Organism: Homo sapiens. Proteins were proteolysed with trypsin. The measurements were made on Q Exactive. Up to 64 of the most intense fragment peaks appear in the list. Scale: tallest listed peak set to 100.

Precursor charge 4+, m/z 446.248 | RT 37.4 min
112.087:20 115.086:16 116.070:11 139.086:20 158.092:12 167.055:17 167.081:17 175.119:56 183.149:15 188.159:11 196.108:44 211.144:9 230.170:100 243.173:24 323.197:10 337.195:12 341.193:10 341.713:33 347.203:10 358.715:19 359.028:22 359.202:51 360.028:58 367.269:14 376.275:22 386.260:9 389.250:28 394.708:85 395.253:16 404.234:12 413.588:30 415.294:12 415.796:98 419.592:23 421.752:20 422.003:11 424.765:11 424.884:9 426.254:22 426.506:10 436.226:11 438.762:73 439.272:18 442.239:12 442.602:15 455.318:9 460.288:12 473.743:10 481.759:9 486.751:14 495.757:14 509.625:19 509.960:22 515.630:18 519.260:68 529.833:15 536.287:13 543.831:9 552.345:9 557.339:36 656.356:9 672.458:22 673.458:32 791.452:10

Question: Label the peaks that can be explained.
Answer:
175.119 → y1
359.202 → y3
404.234 → b2
519.260 → b3
438.762 → b4 2+
543.831 → b6 2+
158.092 → y1-NH3
341.193 → y3-H2O
442.239 → y4-H3PO4
421.752 → p-H3PO4 4+
112.087 → imm R-NH3
230.170 → tag ion
422.003 → p-H3PO4 4+ iso1

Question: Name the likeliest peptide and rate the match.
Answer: (+229.16)-SSDK(+229.16)PIRT(+79.97)PSR
Assignment confidence: 95%
Not ruled out: -

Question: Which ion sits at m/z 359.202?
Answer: At m/z 359.202 the ion is y3, which denotes the last 3 residues (PSR), charge 1+.

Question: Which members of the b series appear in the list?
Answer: b2, b3, b4 and b6.

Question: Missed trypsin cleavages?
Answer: After R7; 1 in total.

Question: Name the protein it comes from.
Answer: Endophilin-A2 (SH3GL1, Q99961), residues 291 to 301.